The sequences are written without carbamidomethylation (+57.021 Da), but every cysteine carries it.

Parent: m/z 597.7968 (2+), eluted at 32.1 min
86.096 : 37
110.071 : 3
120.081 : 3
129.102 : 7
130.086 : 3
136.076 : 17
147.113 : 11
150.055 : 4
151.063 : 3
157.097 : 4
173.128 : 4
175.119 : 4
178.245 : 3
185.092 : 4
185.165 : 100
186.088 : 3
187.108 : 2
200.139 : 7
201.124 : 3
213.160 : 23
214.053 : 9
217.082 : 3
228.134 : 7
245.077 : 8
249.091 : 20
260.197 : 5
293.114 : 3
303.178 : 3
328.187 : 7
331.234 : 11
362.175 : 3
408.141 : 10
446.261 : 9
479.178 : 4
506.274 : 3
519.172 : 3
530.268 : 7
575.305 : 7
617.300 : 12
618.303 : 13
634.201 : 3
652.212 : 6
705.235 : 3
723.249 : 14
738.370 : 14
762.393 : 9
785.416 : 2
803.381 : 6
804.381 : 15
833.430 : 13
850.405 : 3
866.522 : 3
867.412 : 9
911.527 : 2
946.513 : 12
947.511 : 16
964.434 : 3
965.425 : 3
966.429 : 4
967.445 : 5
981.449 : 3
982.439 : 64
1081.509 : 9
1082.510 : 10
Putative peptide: LVDEYQ[Deamidated]DAIK
Est. probability: 99%
Mods: deamidation on Q6 | Calculated mass: 1193.5816 Da | Matched intensity: 60% | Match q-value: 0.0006 | Order not shown by the fragments: none
Matched peaks: 86.096 [Imm-L/I], 129.102 [y1-H2O+], 130.086 [y1-NH3+], 136.076 [Imm-Y], 147.113 [y1+], 185.165 [a2+], 213.160 [b2+], 217.082 [internal DE-CO], 245.077 [internal DE], 260.197 [y2+], 293.114 [internal EY], 328.187 [b3+], 331.234 [y3+], 408.141 [internal DEY], 446.261 [y4+], 479.178 [internal YQ[Deamidated]DA], 575.305 [y5+], 738.370 [y6+], 867.412 [y7+], 964.434 [y8-H2O+], 982.439 [y8+], 1081.509 [y9+], 1082.510 [y9+ 13C]

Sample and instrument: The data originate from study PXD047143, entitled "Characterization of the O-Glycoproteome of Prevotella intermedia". The sample was sourced from Prevotella intermedia ATCC 25611 = DSM 20706. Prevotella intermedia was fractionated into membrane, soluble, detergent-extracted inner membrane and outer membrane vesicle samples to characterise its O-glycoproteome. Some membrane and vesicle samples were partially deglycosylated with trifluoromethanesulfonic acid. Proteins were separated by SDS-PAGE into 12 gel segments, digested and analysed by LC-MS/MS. Experimental condition: strain: ATCC 25611. The protease used was trypsin. Acquisition instrument: Orbitrap Fusion Lumos.